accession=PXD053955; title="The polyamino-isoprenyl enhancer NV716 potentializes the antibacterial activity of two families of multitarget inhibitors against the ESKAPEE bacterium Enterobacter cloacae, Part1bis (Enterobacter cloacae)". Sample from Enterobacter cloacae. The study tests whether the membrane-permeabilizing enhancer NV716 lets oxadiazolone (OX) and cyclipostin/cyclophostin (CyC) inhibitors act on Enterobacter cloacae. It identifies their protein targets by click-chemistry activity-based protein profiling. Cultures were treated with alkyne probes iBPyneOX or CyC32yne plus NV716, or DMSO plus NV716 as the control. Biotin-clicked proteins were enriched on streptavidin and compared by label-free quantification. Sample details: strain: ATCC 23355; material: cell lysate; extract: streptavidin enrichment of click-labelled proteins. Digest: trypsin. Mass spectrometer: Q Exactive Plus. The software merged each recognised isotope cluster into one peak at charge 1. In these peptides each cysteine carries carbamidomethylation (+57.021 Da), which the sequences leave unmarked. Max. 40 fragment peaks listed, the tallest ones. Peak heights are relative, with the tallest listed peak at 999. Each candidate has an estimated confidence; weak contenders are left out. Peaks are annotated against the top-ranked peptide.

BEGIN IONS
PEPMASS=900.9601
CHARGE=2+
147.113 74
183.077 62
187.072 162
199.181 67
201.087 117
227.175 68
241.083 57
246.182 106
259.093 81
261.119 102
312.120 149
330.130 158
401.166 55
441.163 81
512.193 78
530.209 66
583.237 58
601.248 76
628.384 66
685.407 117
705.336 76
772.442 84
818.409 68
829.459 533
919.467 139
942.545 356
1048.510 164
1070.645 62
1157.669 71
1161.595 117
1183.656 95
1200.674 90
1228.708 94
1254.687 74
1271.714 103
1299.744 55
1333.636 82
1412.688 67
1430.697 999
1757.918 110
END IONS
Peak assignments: 147.113 y1, 246.182 y2, 628.384 y5, 685.407 y6, 772.442 y7, 829.459 y8, 942.545 y9, 1200.674 y11, 1271.714 y12, 201.087 b2, 330.130 b3, 530.209 b5, 601.248 b6, 1183.656 y11-NH3, 1254.687 y12-NH3, 183.077 b2-H2O, 312.120 b3-H2O, 441.163 b4-H2O, 583.237 b6-H2O, 241.083 int(EE-H2O), 259.093 int(EE), 401.166 int(AEEA)
Putative IDs:
1. EAEEAASK(carb)IGSGPWVVK, probability 90%
PTMs: carbamylation on K8; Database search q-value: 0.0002; Protein: Succinate--CoA ligase [ADP-forming] subunit beta (sucC, A0A4Q4AG46); Organism: Enterobacter cloacae; Stretches of unproven order: E1-A2, E4-A5, S7-K8, P13-V15